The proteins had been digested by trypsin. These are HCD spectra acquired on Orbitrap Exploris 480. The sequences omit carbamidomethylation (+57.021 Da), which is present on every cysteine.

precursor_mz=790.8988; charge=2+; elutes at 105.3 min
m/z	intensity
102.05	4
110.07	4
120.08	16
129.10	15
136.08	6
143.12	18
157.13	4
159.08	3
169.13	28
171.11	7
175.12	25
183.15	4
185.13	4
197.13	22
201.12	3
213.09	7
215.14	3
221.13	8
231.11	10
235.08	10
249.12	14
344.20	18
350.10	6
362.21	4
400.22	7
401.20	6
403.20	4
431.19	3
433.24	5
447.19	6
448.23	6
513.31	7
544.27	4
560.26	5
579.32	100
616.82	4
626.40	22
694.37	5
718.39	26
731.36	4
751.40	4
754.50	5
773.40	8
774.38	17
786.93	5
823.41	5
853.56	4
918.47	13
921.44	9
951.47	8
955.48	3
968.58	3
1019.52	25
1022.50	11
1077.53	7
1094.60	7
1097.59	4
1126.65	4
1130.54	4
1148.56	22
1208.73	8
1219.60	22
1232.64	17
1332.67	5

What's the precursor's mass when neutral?
1579.783 Da [(m/z − 1.00728) × 2].

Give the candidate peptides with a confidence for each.
FTIAETEAPAFLDR, 99%

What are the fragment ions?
[(718.39, "y6"), (1019.52, "y9"), (175.12, "y1"), (1148.56, "y10"), (1219.60, "y11"), (344.20, "b3-H2O"), (120.08, "imm(F)"), (249.12, "b2"), (918.47, "y8"), (231.11, "b2-H2O"), (221.13, "a2"), (433.24, "b4"), (1332.67, "y12"), (362.21, "b3"), (102.05, "imm(E)"), (1130.54, "y10-H2O")]

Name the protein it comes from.
Salicylate hydroxylase (RL2206, Q1MH69, Rhizobium johnstonii), residues 176 to 189; it is shared, with other genes numbering 1.